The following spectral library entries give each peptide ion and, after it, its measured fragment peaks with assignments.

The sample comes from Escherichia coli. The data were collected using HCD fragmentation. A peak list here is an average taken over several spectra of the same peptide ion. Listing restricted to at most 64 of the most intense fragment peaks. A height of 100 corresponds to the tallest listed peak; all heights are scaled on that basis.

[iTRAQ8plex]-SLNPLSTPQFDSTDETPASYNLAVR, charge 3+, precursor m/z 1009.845
101.072  10 immonium Q;
110.072  9;
139.087  10;
141.094  7;
141.103  16 int(PA-CO);
143.101  15;
145.101  13;
145.111  7;
147.109  14;
149.117  9;
163.098  9;
163.112  7;
166.102  15;
169.098  11 int(PA);
175.120  36 y(1);
183.150  7;
198.125  9 int(PQ-CO);
201.184  28;
203.184  8;
205.192  13;
219.194  26;
223.202  7;
226.119  54 int(PQ);
259.094  18;
280.167  8;
305.212  15 tag ion;
310.190  6;
323.222  10;
345.226  15 y(3);
358.717  7;
373.189  13 int(PQF);
374.234  10;
376.248  8;
392.243  24 b(1);
418.297  11;
451.318  20;
458.310  6 y(4);
487.316  7 b(2)-H2O;
488.216  24 int(PQFD);
505.328  21 b(2);
572.354  11 y(5);
619.372  89 b(3);
716.419  9 b(4);
735.411  11 y(6);
822.456  18 y(7);
823.448  9 y(7) M+1;
829.510  29 b(5);
893.483  7 y(8);
898.535  17 b(6)-H2O;
911.476  20;
916.544  19 b(6);
917.532  11 b(6) M+1;
981.567  11;
982.557  9;
990.542  100 y(9);
999.581  29 b(7)-H2O;
1017.597  20 b(7);
1091.588  20 y(10);
1220.630  14 y(11);
1242.691  7 b(9);
1335.657  14 y(12);
1336.644  9 y(12) M+1;
1523.715  9 y(14);
1638.737  8 y(15)
Confidence: confident